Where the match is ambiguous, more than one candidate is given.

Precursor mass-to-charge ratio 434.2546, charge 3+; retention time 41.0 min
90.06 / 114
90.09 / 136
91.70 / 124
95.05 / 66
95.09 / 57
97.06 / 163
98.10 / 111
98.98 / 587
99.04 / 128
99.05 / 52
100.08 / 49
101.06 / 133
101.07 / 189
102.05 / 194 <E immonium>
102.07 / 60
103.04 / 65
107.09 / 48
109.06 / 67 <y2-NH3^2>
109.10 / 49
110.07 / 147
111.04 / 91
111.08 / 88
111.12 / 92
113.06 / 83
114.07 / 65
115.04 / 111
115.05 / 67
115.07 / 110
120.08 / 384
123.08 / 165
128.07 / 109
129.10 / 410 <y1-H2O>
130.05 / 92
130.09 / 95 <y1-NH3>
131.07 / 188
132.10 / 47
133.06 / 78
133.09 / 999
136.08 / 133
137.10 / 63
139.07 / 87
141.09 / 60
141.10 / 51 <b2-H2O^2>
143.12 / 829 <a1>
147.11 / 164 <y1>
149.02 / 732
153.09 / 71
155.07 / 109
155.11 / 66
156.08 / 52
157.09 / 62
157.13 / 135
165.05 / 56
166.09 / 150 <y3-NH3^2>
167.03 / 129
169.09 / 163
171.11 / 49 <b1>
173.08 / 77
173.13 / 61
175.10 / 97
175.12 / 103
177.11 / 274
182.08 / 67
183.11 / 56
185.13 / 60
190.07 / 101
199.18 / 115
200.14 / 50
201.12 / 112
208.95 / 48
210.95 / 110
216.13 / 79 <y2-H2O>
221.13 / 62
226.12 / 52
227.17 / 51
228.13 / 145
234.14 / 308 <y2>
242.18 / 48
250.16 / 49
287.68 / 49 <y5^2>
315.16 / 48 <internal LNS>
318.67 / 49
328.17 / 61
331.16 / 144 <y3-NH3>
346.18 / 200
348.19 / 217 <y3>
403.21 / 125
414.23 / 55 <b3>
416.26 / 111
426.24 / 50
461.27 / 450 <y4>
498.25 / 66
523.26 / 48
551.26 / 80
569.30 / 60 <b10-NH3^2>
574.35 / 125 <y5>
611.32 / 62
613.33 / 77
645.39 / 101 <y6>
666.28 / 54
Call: [Carbamidomethyl]-LKDLEALLNSK
Conf.: 0.70
Next best: none found
Precursor neutral mass: 1299.742 Da

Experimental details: The peptides come from proteins digested with trypsin. Fragmentation | HCD.